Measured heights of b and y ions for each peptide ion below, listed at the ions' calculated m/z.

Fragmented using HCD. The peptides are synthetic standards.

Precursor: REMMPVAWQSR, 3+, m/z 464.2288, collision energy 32
175.119 6 y_1
209.099 1 b_3 2+
262.151 6 y_2
274.620 1 b_4 2+
286.151 5 b_2
288.648 2 y_4 2+
323.146 2 b_5 2+
372.680 1 b_6 2+
390.210 21 y_3
417.191 26 b_3
422.227 2 y_7 2+
548.232 100 b_4
576.289 35 y_4
645.285 1 b_5
647.326 65 y_5
744.353 14 b_6
746.394 10 y_6
815.390 8 b_7
843.447 7 y_7
974.488 1 y_8
1001.470 1 b_8

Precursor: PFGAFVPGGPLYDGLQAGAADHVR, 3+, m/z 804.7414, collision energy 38
175.119 52 y_1
245.128 29 b_2
274.187 7 y_2
302.150 51 b_3
373.187 60 b_4
411.246 100 y_3
520.255 57 b_5
526.273 16 y_4
597.310 17 y_5
619.324 43 b_6
668.347 14 y_6
725.369 72 y_7
773.398 6 b_8
796.406 67 y_8
830.420 26 b_9
897.450 12 y_18 2+
924.465 43 y_9
1040.556 7 b_11
1094.570 34 y_11
1209.597 26 y_12
1372.660 14 y_13

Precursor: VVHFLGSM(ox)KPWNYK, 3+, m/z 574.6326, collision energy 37
147.113 33 y_1
199.144 8 b_2
310.176 21 y_2
336.203 55 b_3
354.179 21 y_5 2+
418.227 3 y_6 2+
424.219 30 y_3
483.271 16 b_4
535.260 3 y_8 2+
563.771 4 y_9 2+
596.355 8 b_5
610.298 21 y_4
620.313 8 y_10 2+
653.377 7 b_6
693.847 4 y_11 2+
707.351 100 y_5
740.409 5 b_7
762.377 4 y_12 2+
835.446 10 y_6
887.444 1 b_8
982.482 1 y_7
1069.514 1 y_8
1126.535 6 y_9
1239.619 4 y_10
1386.688 1 y_11

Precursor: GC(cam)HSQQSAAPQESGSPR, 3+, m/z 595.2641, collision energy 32
175.119 3 y_1
272.172 6 y_2
285.608 2 b_5 2+
349.637 2 b_6 2+
380.683 3 y_7 2+
416.225 9 y_4
428.672 9 b_8 2+
429.209 100 y_8 2+
442.150 3 b_4
464.191 6 b_9 2+
464.728 6 y_9 2+
503.257 27 y_5
570.209 7 b_5
632.300 48 y_6
698.267 10 b_6
760.358 24 y_7
785.299 4 b_7
856.337 13 b_8
857.411 77 y_8
927.374 42 b_9

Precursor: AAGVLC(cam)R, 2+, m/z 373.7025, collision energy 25
143.081 25 b_2
175.119 25 y_1
200.103 11 b_3
274.155 2 y_4 2+
299.171 6 b_4
335.150 2 y_2
338.184 2 y_6 2+
448.234 40 y_3
547.302 7 y_4
604.324 100 y_5
675.361 11 y_6

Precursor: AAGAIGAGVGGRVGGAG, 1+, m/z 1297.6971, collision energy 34
271.140 84 b_4
384.224 33 b_5
441.246 26 b_6
516.289 27 y_6
569.304 30 b_8
630.332 38 y_8
786.422 62 y_10
938.517 100 b_12
1222.665 31 b_16

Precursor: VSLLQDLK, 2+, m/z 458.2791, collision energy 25
147.113 4 y_1
187.108 39 b_2
260.197 16 y_2
300.192 6 b_3
308.687 1 y_5 2+
365.229 14 y_6 2+
375.224 6 y_3
408.745 4 y_7 2+
413.276 3 b_4
503.282 27 y_4
541.334 1 b_5
616.366 55 y_5
656.361 3 b_6
729.451 88 y_6
769.445 1 b_7
816.483 100 y_7

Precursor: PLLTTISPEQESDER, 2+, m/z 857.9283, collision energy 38
175.119 27 y_1
211.144 100 b_2
304.162 64 y_2
324.228 25 b_3
419.188 2 y_3
425.276 7 b_4
495.212 2 y_8 2+
506.221 10 y_4
526.324 3 b_5
538.728 2 y_9 2+
635.263 3 y_5
763.322 12 y_6
892.364 4 y_7
989.417 34 y_8
1076.449 39 y_9
1189.533 20 y_10
1290.581 18 y_11
1391.629 21 y_12
1504.713 8 y_13
1617.797 2 y_14